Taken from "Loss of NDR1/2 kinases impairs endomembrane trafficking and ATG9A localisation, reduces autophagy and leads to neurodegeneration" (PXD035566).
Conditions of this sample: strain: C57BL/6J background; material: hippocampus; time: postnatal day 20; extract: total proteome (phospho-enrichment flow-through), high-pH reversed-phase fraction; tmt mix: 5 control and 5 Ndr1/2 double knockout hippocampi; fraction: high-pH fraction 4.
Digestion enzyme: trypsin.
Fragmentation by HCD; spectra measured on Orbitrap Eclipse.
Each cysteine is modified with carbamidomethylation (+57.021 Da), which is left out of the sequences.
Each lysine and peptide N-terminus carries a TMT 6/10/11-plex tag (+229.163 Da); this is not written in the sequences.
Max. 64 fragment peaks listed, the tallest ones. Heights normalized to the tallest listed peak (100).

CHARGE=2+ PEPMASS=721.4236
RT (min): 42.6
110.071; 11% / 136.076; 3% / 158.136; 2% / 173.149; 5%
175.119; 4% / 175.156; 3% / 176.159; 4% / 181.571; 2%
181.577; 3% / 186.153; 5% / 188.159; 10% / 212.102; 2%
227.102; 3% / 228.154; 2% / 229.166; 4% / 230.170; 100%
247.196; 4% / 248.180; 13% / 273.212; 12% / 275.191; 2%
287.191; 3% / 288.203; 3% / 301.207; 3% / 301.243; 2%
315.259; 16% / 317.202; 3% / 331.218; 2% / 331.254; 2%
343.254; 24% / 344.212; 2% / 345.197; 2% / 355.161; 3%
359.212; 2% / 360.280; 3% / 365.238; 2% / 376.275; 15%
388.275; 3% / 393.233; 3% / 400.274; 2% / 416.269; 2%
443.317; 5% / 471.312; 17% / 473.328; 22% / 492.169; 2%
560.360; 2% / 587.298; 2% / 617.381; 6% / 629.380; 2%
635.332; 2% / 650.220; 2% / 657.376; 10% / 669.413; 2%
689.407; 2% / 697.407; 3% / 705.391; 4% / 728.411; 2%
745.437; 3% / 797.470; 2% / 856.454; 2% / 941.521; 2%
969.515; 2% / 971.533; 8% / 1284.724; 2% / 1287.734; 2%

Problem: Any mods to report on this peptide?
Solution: No, nothing to report.

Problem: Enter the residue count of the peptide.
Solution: 9 residues long.

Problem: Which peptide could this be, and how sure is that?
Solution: LQPEQGSPK
P(correct): 99%
Alternatives: none

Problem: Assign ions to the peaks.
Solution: 230.170 = tag ion, 343.254 = b1, 473.328 = y2, 471.312 = b2, 315.259 = a1, 376.275 = y1, 971.533 = y7, 617.381 = y4, 443.317 = a2, 355.161 = internal QPE, 745.437 = y5, 697.407 = b4, 728.411 = y5-17, 941.521 = a7, 560.360 = y3, 969.515 = b7, 669.413 = a4

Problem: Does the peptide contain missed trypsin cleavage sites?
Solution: It has none.

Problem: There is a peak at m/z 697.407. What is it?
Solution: At m/z 697.407 the ion is b4, which denotes the first 4 residues (LQPE), charge 1+.